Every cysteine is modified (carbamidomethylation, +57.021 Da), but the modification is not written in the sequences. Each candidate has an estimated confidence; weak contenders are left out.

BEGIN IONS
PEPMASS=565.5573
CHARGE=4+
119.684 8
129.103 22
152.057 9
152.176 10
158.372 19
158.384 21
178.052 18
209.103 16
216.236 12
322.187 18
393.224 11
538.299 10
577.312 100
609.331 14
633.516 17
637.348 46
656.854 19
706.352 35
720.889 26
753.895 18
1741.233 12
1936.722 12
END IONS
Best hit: AHLAPFVPGHSVVQIEGMLTR
Reliability: 0.90
Calculated mass: 2258.1994 Da
Explained intensity: 57%
Backbone bonds with an ion: 7 of 20
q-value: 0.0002
Protein match: Glycine dehydrogenase (decarboxylating) (gcvP, Q8XD33)
Location: 728-748
Measured neutral mass: 2258.200 Da
Residues whose order the peaks leave open: A1-H2, P5-F6, V7-Q14, G17-R21
Assignments: y5 at 577.312 | b6 at 637.348 | y6 at 706.352 | b14++ at 720.889 | b3 at 322.187 | y14-NH3++ at 753.895 | b2 at 209.103 | b4 at 393.224

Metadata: Species: Escherichia coli. Experimental condition: strain: chi1488 (minicell-producing); material: minicells (cell poles); extract: anti-GFP pull-down of MS2-GFP-bound RNA, on-bead tryptic digest. Digestion enzyme: trypsin. The measurements were made on Q Exactive Plus. The software merged each recognised isotope cluster into one peak at charge 1.